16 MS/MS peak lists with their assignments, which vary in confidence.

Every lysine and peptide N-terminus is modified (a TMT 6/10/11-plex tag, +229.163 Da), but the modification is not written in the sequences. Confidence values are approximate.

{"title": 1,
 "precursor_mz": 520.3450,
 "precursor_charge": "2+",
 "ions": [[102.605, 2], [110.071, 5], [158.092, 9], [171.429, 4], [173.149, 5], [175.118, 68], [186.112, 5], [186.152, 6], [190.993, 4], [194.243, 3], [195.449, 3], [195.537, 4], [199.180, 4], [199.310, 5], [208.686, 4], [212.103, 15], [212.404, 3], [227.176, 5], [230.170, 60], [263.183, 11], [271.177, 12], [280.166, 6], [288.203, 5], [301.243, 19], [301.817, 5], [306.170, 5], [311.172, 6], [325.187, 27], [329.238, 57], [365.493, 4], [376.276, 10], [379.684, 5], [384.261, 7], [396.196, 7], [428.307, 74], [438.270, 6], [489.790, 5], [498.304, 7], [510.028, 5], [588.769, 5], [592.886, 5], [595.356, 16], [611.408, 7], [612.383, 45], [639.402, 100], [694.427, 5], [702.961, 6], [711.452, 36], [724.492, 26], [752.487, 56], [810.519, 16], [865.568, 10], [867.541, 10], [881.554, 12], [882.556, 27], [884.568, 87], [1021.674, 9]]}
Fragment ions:
639.402 → b4
428.307 → b2
175.118 → y1
230.170 → cleaved tag
329.238 → b1
752.487 → b5
612.383 → y5
711.452 → y6
325.187 → PNL internal
724.492 → a5
301.243 → a1
595.356 → y5-NH3
212.103 → PN internal
271.177 → y2-NH3
865.568 → b6
158.092 → y1-NH3
384.261 → y3-NH3
498.304 → y4-NH3
611.408 → a4
311.172 → VPN internal
438.270 → PNLI internal
694.427 → y6-NH3
288.203 → y2
227.176 → LI internal
199.180 → LI-CO internal
Call: VVPNLIR (65%); alternatively none of these (35%)

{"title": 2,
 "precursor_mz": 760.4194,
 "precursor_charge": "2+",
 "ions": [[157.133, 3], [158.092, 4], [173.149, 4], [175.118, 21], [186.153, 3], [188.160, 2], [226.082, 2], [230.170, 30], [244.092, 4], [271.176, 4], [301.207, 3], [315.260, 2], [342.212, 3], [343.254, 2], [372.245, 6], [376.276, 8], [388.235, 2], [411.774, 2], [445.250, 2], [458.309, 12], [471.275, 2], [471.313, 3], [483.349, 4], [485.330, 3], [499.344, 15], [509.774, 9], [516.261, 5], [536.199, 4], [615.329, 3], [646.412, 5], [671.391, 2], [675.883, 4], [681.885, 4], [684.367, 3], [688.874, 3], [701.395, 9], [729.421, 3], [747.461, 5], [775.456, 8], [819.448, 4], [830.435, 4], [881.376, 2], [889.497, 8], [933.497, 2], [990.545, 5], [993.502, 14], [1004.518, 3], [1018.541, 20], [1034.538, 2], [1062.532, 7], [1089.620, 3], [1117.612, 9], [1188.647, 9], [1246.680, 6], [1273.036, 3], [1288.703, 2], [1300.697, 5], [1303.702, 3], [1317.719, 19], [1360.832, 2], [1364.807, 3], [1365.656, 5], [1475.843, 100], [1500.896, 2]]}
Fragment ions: -
Call: unidentified

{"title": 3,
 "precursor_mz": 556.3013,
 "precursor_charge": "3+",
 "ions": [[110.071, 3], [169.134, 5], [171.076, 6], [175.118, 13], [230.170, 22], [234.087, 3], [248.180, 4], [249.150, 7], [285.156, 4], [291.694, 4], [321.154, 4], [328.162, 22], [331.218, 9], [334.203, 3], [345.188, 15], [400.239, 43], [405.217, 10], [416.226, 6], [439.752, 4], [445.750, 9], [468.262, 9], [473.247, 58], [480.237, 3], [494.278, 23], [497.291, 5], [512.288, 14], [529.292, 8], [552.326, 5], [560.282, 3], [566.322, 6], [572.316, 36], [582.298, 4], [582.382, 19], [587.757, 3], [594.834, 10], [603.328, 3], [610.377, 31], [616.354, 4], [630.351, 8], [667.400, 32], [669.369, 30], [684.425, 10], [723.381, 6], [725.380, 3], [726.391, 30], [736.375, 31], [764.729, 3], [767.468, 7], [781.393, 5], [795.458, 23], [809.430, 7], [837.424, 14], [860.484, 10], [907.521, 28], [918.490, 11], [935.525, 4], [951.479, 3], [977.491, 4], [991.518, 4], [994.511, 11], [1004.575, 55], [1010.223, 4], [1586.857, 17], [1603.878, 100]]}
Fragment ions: -
Call: not identified

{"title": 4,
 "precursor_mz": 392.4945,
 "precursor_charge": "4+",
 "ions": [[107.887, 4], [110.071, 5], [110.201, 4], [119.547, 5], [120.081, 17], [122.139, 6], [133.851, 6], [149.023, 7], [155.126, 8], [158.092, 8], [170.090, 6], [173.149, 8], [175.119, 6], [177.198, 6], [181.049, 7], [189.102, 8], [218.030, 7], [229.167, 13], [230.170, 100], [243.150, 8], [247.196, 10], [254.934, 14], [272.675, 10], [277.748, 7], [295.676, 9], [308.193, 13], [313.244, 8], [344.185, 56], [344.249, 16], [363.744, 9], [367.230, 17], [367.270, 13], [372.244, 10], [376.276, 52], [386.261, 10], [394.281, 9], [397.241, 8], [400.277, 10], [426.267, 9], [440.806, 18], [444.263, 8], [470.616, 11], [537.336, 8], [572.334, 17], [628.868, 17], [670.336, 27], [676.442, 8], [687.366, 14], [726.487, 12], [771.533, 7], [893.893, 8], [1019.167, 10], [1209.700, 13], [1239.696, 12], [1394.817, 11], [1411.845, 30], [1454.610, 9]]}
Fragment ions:
230.170 → cleaved tag
344.185 → b4^2
376.276 → y1
670.336 → b4-NH3
440.806 → y3^2
120.081 → imm(F)
572.334 → b3
687.366 → b4
367.270 → y2^2
426.267 → b2-NH3
Call: RGEDFKK (80%); alternatively none of these (20%)

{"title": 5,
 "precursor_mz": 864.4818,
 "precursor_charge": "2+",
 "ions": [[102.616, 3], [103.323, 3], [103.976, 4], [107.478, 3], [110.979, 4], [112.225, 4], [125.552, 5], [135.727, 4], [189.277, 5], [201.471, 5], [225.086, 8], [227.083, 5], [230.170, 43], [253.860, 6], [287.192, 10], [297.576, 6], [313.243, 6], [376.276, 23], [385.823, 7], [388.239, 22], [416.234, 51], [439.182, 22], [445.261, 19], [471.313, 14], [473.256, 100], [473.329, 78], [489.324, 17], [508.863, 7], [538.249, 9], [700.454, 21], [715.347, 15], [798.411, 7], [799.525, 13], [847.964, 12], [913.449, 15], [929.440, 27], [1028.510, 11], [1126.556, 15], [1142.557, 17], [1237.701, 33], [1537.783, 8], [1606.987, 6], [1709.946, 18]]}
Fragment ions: -
Call: not identified

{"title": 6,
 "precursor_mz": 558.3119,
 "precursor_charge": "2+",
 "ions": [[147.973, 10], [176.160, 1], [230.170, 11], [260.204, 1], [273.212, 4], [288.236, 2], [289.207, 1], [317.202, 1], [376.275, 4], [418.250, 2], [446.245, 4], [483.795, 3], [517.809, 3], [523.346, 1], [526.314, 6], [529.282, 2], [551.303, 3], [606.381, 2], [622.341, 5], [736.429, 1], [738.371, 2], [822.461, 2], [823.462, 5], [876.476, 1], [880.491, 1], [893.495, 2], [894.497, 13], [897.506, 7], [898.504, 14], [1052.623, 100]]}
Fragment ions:
230.170 → cleaved tag
622.341 → b4
551.303 → y4
418.250 → b2
317.202 → b1
289.207 → a1
Call: STFGYRR (70%); alternatively none of these (30%)

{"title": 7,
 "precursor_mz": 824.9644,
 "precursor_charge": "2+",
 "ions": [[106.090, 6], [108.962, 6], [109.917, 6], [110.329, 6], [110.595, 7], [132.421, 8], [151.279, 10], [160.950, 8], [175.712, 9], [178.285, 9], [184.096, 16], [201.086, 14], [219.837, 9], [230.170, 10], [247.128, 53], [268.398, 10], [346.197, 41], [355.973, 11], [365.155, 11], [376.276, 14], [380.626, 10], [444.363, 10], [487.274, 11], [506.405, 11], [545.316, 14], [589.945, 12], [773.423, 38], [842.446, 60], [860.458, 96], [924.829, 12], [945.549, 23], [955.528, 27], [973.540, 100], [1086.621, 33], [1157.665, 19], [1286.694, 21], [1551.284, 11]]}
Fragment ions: -
Call: no confident match

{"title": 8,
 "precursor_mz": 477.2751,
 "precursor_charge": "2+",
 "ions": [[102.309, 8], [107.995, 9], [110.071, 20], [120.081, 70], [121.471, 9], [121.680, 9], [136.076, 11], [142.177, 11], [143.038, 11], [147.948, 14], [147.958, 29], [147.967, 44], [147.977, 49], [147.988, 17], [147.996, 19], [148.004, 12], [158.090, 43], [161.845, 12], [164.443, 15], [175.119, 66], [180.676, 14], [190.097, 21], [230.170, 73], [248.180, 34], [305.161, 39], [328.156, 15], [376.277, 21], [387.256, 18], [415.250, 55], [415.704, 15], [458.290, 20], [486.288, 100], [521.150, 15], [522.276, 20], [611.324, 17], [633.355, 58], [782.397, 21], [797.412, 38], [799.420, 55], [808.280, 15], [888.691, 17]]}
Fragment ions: -
Call: no peptide assigned

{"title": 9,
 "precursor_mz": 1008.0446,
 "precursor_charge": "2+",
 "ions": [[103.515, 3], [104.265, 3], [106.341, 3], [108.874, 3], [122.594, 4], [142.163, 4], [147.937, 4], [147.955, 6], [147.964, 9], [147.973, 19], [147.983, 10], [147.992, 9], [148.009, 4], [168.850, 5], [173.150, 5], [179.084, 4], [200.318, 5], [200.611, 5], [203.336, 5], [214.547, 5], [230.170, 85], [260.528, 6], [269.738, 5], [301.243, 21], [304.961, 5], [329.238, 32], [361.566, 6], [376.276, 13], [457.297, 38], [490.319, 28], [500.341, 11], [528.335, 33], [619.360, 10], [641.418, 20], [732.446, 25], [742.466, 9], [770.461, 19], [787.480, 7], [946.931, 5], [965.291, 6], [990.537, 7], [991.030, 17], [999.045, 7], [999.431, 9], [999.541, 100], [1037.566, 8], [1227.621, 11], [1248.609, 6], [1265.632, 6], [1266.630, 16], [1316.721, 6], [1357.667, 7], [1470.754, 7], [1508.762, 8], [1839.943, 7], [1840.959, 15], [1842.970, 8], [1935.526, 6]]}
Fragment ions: -
Call: unidentified

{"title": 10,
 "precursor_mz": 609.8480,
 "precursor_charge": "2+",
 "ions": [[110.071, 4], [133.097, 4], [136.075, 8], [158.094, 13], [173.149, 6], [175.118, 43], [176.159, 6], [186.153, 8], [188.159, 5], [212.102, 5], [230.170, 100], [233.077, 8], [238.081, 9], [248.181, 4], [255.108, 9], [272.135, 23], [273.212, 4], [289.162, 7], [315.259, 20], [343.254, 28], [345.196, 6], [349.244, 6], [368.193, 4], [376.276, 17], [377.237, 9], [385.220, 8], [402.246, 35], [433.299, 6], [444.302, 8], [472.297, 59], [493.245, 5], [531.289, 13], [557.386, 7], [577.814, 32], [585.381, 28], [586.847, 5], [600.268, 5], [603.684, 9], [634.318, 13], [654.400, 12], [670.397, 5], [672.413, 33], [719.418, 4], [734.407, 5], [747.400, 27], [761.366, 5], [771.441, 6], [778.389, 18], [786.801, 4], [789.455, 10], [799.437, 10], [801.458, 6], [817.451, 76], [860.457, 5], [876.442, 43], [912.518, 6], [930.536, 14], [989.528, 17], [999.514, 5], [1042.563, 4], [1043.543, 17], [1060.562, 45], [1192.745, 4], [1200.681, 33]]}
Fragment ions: -
Call: no confident match

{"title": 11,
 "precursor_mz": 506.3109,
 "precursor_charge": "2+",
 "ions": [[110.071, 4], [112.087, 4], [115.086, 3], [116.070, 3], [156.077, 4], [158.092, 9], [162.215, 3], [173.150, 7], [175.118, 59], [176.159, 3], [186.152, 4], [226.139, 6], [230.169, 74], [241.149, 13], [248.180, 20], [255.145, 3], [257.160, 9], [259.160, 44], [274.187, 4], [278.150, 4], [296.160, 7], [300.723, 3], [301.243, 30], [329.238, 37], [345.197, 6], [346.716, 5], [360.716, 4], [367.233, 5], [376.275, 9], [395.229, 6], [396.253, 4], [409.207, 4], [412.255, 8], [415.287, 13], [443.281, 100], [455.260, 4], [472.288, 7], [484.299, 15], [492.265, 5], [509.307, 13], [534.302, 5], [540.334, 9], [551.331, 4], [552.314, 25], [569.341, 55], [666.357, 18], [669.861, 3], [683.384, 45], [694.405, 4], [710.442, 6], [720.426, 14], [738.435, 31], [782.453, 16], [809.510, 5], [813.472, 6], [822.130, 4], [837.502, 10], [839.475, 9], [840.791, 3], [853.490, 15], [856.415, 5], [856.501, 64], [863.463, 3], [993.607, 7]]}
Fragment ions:
443.281 → b2
230.169 → cleaved tag
175.118 → y1
569.341 → y5
683.384 → y6
329.238 → b1
738.435 → b5
301.243 → a1
552.314 → y5-NH3
666.357 → y6-NH3
720.426 → b5-H2O
415.287 → a2
837.502 → b6
540.334 → b3
158.092 → y1-NH3
257.160 → y2-NH3
296.160 → PPT internal
472.288 → y4
395.229 → PPTV internal
710.442 → a5
809.510 → a6
278.150 → PPT-H2O internal
455.260 → y4-NH3
274.187 → y2
112.087 → imm(R-NH3)
551.331 → y5-H2O
Call: VNPPTVR (70%); alternatively none of these (30%)

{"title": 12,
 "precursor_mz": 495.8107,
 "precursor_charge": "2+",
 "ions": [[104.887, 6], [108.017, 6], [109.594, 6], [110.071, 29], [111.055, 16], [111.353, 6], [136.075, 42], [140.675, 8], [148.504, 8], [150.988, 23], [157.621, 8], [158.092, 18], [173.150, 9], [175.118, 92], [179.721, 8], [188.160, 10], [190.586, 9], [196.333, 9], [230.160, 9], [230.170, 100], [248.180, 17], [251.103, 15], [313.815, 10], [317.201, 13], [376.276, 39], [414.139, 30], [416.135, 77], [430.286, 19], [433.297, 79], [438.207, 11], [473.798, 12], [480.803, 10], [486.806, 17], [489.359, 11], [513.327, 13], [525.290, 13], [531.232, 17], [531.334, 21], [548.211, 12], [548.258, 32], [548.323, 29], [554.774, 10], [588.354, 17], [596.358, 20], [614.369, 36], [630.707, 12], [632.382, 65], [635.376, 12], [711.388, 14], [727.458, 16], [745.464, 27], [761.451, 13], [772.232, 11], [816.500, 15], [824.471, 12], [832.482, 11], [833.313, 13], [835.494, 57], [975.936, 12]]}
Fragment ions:
230.170 → cleaved tag
175.118 → y1
632.382 → b4
614.369 → b4-H2O
745.464 → b5
531.334 → b3
430.286 → b2
158.092 → y1-NH3
486.806 → p-H2O^2
727.458 → b5-H2O
816.500 → b6
513.327 → b3-H2O
317.201 → b1
Call: SLTTLAR (80%); alternatively none of these (20%)

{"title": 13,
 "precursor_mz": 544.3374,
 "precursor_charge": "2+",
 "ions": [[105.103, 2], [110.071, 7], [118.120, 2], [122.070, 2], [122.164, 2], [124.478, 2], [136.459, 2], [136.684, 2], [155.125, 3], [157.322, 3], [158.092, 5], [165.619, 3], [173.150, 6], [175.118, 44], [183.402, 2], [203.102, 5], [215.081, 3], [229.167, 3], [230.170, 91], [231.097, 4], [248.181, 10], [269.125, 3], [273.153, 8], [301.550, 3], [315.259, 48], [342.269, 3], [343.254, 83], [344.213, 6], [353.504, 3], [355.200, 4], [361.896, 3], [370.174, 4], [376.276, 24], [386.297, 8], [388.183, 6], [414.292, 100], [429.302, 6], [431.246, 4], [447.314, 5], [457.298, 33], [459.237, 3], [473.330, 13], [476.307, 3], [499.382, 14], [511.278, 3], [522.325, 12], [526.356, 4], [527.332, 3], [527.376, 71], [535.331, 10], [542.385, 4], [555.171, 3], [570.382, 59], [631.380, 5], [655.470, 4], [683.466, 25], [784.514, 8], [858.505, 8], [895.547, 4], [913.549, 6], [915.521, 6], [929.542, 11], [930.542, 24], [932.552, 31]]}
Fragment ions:
230.170 → cleaved tag
570.382 → b4
175.118 → y1
457.298 → b3
683.466 → b5
535.331 → p-H2O^2
784.514 → b6
344.213 → b2
913.549 → b7
429.302 → a3
388.183 → y3-NH3
158.092 → y1-NH3
631.380 → y5
655.470 → a5
542.385 → a4
895.547 → b7-H2O
Call: GGILITER (70%); alternatively none of these (30%)

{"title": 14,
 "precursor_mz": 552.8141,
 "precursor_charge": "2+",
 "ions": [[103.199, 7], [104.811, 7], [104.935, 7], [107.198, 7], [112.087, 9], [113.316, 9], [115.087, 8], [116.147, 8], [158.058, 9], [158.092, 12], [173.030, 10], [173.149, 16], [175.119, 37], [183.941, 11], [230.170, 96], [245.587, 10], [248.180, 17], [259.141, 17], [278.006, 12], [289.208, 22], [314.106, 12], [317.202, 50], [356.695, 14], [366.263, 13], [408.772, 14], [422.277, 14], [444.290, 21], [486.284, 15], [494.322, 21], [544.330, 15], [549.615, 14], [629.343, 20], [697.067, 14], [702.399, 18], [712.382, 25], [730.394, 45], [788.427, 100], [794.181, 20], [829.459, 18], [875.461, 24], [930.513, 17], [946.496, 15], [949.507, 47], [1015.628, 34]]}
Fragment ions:
788.427 → y8
230.170 → cleaved tag
317.202 → b1
730.394 → b6
175.119 → y1
712.382 → b6-H2O
289.208 → a1
629.343 → b5
829.459 → b7
702.399 → a6
930.513 → b8
259.141 → y2-NH3
158.092 → y1-NH3
112.087 → imm(R-NH3)
Call: SPSGATVTR (70%); alternatively none of these (30%)

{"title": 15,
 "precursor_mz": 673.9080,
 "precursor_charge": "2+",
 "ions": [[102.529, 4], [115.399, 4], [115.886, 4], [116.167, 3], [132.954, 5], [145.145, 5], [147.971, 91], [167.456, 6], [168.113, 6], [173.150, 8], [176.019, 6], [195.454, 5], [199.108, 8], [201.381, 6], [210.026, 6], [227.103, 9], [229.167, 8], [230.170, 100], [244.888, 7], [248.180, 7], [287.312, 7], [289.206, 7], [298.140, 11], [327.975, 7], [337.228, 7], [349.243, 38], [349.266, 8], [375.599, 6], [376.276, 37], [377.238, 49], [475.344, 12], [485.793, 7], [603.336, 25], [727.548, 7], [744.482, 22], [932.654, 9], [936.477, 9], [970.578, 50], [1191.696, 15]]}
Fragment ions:
230.170 → cleaved tag
970.578 → y7
377.238 → b1
349.243 → a1
376.276 → y1
603.336 → b3
744.482 → y5
475.344 → y2
298.140 → PEA internal
485.793 → y7^2
337.228 → y4^2
Call: FPEAPTVK (70%); alternatively none of these (30%)

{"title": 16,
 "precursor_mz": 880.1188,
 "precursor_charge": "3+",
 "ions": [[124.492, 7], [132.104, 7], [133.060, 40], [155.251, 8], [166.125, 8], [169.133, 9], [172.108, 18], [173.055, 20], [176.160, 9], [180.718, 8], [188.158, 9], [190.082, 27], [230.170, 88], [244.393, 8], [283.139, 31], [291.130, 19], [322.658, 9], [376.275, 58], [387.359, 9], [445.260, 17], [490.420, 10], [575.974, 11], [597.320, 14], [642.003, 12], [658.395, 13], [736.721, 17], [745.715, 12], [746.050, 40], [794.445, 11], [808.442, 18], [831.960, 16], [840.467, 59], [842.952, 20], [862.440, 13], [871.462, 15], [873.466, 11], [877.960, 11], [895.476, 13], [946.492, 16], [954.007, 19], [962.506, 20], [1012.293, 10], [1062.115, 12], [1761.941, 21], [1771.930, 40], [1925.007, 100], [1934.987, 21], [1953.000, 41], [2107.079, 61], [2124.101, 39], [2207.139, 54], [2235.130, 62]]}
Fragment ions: -
Call: no reliable match

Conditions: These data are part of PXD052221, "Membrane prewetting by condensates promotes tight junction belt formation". Sample organism: Canis lupus familiaris. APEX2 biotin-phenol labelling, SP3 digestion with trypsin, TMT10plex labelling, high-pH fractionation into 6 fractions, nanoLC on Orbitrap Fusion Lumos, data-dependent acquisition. The digesting enzyme was trypsin. Acquired on Orbitrap Fusion Lumos.